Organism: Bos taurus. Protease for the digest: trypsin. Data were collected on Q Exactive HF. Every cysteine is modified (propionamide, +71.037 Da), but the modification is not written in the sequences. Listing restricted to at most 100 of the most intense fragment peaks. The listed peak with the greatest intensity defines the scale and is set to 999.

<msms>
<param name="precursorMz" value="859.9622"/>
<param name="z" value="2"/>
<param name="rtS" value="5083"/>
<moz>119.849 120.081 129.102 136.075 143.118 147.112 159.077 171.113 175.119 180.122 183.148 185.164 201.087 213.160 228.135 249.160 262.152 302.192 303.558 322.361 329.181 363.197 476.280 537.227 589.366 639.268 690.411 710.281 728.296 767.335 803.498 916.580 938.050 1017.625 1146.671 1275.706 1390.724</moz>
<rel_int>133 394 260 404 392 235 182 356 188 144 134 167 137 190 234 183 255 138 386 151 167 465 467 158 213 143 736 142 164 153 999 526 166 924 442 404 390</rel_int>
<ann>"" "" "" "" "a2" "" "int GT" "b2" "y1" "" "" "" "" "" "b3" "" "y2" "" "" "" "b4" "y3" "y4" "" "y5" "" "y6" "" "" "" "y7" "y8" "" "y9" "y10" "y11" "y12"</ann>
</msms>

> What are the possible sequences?
GLGTDEETILTLLTSR
ID confidence: 99%

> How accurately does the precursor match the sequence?
theoretical_mz=859.9622; error=0.0 ppm.

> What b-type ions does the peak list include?
b2, b3 and b4.